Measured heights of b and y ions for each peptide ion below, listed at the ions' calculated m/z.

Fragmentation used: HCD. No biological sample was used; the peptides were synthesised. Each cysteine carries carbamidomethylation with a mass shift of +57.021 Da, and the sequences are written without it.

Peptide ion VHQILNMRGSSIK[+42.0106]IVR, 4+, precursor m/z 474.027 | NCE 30
175.119 24 y1
194.139 4 y3^2
237.135 53 b2
274.187 43 y2
279.192 20 y4^2
335.734 2 y5^2
365.193 28 b3
387.271 100 y3
478.277 14 b4
496.777 2 b8^2
525.287 2 b9^2
557.377 77 y4
568.803 9 b10^2
591.361 3 b5
612.319 35 b11^2
651.869 13 y11^2
668.861 12 b12^2
708.411 3 y12^2
753.914 3 b13^2
1223.631 1 b11

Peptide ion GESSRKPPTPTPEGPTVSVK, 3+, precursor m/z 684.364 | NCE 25
147.113 24 y1
187.071 9 b2
246.181 9 y2
333.213 14 y3
371.696 3 b7^2
420.222 3 b8^2
432.282 2 y4
457.253 52 y9^2
470.746 47 b9^2
507.777 4 y10^2
517.237 6 b5
519.272 8 b10^2
556.303 36 y11^2
569.796 80 b11^2
618.323 3 b12^2
630.382 4 y6
645.331 19 b6
655.354 2 y13^2
682.844 19 b13^2
687.404 21 y7
703.880 22 y14^2
711.355 11 b14^2
742.384 2 b7
767.927 2 y15^2
810.405 17 b16^2
816.446 4 y8
859.939 16 b17^2
889.494 2 y17^2
903.455 24 b18^2
913.499 100 y9
933.010 6 y18^2
940.485 31 b9
952.989 21 b19^2
1014.547 8 y10
1111.599 34 y11
1138.585 10 b11
1212.647 2 y12
1309.700 1 y13

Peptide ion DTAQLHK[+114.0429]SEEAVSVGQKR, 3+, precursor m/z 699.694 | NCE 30
175.119 14 y1
217.082 15 b2
244.651 2 y4^2
288.119 4 b3
294.185 4 y5^2
303.214 2 y2
337.701 16 y6^2
387.235 9 y7^2
416.178 10 b4
422.754 9 y8^2
431.272 3 y3
487.275 5 y9^2
488.294 36 y4
529.262 4 b5
551.796 2 y10^2
587.362 24 y5
595.312 5 y11^2
627.291 12 b10^2
662.810 32 b11^2
666.321 6 b6
674.394 100 y6
712.344 12 b12^2
716.381 8 y12^2
755.860 7 b13^2
773.463 36 y7
784.911 31 y13^2
841.453 21 y14^2
844.500 20 y8
905.482 9 y15^2
908.458 6 b7
941.000 15 y16^2
973.543 11 y9
995.490 2 b8
1102.585 3 y10
1124.533 4 b9
1189.617 4 y11
1253.576 5 b10
1324.613 3 b11

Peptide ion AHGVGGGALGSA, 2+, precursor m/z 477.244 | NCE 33
177.087 42 y2
209.103 18 b2
234.108 14 y3
266.125 11 b3
304.151 6 b8^2
347.193 5 y4
360.693 6 b9^2
365.193 9 b4
389.204 3 b10^2
422.215 4 b5
432.720 3 b11^2
479.236 3 b6
536.258 16 b7
589.294 5 y8
607.295 100 b8
720.379 26 b9
777.400 27 b10
864.432 2 b11

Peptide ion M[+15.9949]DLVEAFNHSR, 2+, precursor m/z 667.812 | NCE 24
175.119 4 y1
262.151 12 y2
263.070 42 b2
376.154 81 b3
399.210 10 y3
430.704 3 y7^2
475.222 30 b4
480.238 3 y8^2
513.253 16 y4
536.780 27 y9^2
594.294 3 y10^2
604.265 12 b5
660.321 32 y5
675.302 8 b6
731.358 44 y6
822.370 4 b7
860.401 100 y7
936.413 1 b8
959.469 60 y8
1072.553 11 y9
1187.580 3 y10

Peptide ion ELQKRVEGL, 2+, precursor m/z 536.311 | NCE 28
132.102 11 y1
189.123 24 y2
243.134 20 b2
318.166 5 y3
351.219 5 y6^2
371.193 10 b3
377.732 7 b6^2
415.248 60 y7^2
442.253 60 b7^2
470.764 50 b8^2
471.790 70 y8^2
573.336 58 y5
655.389 14 b5
701.430 88 y6
754.457 11 b6
829.489 100 y7
883.500 8 b7
940.521 7 b8
942.573 3 y8

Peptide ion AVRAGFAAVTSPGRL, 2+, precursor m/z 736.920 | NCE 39
132.102 5 y1
171.113 58 b2
288.203 11 y2
327.214 63 b3
345.224 11 y3
372.711 11 b8^2
442.277 42 y4
455.272 5 b5
529.309 26 y5
602.341 11 b6
630.357 32 y6
651.867 11 y13^2
671.373 32 b14^2
673.378 37 b7
729.425 26 y7
744.415 100 b8
800.462 42 y8
843.484 37 b9
871.500 47 y9
944.531 26 b10
1018.568 16 y10
1031.563 53 b11
1075.589 63 y11
1146.627 79 y12
1185.637 11 b13

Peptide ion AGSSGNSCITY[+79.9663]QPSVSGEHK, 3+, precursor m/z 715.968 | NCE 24
129.066 9 b2
147.113 3 y1
216.098 8 b3
284.172 4 y2
303.130 2 b4
360.151 2 b5
420.714 57 y8^2
470.236 5 y4
474.194 2 b6
484.743 6 y9^2
557.268 21 y5
561.226 2 b7
606.258 11 y10^2
656.336 11 y6
656.782 26 y11^2
713.324 17 y12^2
721.257 3 b8
743.368 13 y7
793.339 15 y13^2
834.341 14 b9
836.855 26 y14^2
840.421 100 y8
893.877 15 y15^2
922.388 37 y16^2
935.389 11 b10
965.904 27 y17^2
968.480 8 y9
1000.396 2 b19^2
1009.420 15 y18^2
1037.930 7 y19^2
1178.418 9 b11
1211.509 4 y10
1306.477 11 b12
1312.557 4 y11

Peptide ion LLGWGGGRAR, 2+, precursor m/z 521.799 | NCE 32
175.119 22 y1
227.175 26 b2
246.156 4 y2
284.197 13 b3
287.164 4 y6^2
380.204 13 y7^2
408.715 52 y8^2
465.257 48 y9^2
516.300 5 y5
573.322 100 y6
759.401 8 y7
797.442 5 b8
816.422 43 y8
868.479 7 b9
929.506 3 y9